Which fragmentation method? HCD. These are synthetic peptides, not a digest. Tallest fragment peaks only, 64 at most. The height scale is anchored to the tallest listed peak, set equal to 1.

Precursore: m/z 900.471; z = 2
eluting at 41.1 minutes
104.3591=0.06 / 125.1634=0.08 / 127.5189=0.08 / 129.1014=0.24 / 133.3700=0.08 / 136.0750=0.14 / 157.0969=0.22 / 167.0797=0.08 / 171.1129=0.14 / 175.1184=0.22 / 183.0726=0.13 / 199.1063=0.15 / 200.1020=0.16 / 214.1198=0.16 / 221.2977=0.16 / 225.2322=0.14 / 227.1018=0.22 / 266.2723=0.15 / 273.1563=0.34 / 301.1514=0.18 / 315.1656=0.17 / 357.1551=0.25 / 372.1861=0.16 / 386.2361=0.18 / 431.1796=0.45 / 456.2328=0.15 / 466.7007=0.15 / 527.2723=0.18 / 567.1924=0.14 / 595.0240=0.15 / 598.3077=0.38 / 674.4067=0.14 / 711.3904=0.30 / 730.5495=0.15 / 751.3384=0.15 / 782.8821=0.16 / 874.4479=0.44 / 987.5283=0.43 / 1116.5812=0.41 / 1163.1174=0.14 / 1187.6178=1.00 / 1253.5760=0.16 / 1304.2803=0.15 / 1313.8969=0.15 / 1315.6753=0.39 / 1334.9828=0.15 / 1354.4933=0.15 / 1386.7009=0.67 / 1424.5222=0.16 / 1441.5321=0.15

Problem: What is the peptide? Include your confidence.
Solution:
1. LSGGVAQAELYLAAHGSR [0.99]

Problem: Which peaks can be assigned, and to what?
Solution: 175.1184 y1, 456.2328 y4, 527.2723 y5, 598.3077 y6, 711.3904 y7, 874.4479 y8, 987.5283 y9, 1116.5812 y10, 1187.6178 y11, 1315.6753 y12, 1386.7009 y13, 315.1656 b4, 129.1014 internal GV-28, 157.0969 internal GV, 171.1129 internal VA, 200.1020 internal AQ, 214.1198 internal GGV, 301.1514 internal SGGV, 136.0750 imm Y

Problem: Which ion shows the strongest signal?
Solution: The ion observed at m/z 1187.6178 is y11. It represents the last 11 residues (AELYLAAHGSR), charge 1+.